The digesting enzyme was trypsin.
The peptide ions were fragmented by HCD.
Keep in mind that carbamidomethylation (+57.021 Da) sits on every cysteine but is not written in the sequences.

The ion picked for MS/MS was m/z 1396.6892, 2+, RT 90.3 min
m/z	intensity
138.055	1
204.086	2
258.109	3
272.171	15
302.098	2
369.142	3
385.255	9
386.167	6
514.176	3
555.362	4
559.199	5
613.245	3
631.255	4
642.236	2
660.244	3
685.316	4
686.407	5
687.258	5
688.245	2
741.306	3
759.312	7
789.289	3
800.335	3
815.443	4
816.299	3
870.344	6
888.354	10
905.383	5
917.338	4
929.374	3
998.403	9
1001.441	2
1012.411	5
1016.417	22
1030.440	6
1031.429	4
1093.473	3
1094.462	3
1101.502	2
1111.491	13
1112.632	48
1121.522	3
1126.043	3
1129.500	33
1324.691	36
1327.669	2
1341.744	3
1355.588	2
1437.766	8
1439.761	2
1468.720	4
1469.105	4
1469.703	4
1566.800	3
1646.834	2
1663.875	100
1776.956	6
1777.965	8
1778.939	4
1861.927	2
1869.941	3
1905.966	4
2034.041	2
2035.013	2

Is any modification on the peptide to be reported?
None.

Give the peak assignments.
272.171 y2, 385.255 y3, 555.362 y5, 686.407 y6, 815.443 y7, 1324.691 y12, 1437.766 y13, 1566.800 y14, 1663.875 y15, 1776.956 y16, 2034.041 y18, 631.255 b6, 759.312 b7, 888.354 b8, 1016.417 b9, 1129.500 b10, 1355.588 b12, 1646.834 y15-NH3, 613.245 b6-H2O, 741.306 b7-H2O, 870.344 b8-H2O, 998.403 b9-H2O, 1111.491 b10-H2O, 1101.502 a10, 258.109 int EQ, 302.098 int EDG, 386.167 int QEQ, 1777.965 y16 13C

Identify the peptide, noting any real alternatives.
VTEDGEQEQIPELPDPSLEMGILPR [0.99]

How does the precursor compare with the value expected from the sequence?
With a calculated m/z of 1396.6866, the error comes to +1.9 ppm.

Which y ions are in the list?
y2, y3, y5, y6, y7, y12, y13, y14, y15, y16 and y18.